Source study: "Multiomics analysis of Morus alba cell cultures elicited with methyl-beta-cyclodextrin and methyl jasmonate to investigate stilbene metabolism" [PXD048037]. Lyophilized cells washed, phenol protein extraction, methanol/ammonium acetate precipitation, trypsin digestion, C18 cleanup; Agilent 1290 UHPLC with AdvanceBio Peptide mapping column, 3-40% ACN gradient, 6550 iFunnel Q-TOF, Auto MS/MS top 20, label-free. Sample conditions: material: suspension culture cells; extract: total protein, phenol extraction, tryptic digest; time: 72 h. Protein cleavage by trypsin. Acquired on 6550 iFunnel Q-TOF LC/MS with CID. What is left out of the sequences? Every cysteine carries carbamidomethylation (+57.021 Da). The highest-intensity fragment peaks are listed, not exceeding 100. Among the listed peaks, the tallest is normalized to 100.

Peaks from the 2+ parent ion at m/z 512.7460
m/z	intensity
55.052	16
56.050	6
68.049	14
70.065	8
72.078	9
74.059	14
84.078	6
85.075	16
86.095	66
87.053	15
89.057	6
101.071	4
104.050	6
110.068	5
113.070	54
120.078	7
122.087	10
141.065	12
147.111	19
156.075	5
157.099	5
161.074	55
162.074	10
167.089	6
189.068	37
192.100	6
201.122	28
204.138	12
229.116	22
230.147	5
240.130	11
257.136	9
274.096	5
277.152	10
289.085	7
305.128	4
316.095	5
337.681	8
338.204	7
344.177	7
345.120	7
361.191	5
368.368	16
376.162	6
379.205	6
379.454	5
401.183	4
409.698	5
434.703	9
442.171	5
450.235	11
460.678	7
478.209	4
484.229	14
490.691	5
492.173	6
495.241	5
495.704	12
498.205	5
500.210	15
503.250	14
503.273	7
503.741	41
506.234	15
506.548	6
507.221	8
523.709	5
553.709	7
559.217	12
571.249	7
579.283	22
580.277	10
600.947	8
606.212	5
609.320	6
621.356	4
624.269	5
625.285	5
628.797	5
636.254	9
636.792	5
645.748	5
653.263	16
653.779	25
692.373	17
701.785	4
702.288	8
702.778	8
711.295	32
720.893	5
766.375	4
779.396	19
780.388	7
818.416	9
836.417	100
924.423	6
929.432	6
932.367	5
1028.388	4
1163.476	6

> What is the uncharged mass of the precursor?
1023.477 Da, found by subtracting 1.00728 from the m/z and multiplying the difference by 2.

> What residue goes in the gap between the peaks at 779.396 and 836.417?
Subtraction gives 57.021, which matches the residue mass of glycine (G) (57.021).

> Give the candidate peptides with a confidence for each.
GMGSLEAMTK
P(correct): 0.99

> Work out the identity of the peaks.
74.059 -> T immonium, 86.095 -> L/I immonium, 104.050 -> M immonium, 147.111 -> y1, 161.074 -> a2, 189.068 -> b2, 230.147 -> y2-H2O, 337.681 -> y6-H2O++, 361.191 -> y3-H2O, 379.205 -> y3, 450.235 -> y4, 484.229 -> y9++, 503.741 -> p-H2O++, 579.283 -> y5, 692.373 -> y6, 779.396 -> y7, 818.416 -> y8-H2O, 836.417 -> y8

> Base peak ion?
For m/z 836.417, the assignment is y8: the last 8 residues (GSLEAMTK), charge 1+.

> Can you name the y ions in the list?
y1, y3, y4, y5, y6, y7, y8 and y9.